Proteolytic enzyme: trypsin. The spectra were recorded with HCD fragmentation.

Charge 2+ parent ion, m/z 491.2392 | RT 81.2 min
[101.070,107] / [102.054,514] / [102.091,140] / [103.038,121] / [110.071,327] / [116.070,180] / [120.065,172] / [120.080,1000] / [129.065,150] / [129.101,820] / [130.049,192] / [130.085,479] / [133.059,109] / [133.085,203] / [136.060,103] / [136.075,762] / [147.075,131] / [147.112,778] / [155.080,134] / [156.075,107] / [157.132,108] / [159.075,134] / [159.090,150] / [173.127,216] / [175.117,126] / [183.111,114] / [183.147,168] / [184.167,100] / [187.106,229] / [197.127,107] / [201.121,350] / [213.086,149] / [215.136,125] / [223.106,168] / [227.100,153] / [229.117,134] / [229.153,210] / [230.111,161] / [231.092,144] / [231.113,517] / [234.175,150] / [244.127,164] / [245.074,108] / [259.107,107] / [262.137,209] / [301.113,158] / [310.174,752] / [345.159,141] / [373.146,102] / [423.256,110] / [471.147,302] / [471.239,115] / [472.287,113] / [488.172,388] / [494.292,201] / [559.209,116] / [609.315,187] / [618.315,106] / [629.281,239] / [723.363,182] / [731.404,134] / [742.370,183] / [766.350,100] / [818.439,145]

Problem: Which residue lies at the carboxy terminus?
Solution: Lysine, symbol K.

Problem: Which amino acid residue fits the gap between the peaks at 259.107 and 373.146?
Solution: The spacing of 114.039 matches asparagine (N), whose residue mass is 114.043.

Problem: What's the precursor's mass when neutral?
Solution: Subtract 1.00728 from the m/z and multiply the result by 2: 980.464 Da.

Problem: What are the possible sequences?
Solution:
* [Gln->pyro-Glu]-QFNDAIYK: 99%

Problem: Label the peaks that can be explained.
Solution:
ion	m/z
immonium Q	101.070
immonium F	120.080
y1-H2O	129.101
y1-NH3	130.085
immonium Y	136.075
y1	147.112
a2	231.113
b2	259.107
internal-NDA	301.113
y2	310.174
b3	373.146
y3	423.256
b4-NH3	471.147
b4	488.172
y4	494.292
b5	559.209
y5	609.315
y6	723.363

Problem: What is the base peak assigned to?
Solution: At m/z 120.080: immonium F, corresponding to the immonium ion of phenylalanine.

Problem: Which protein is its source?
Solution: Phage protein (GXM18_17845, A0ABX6JAP7), residues 32 to 39.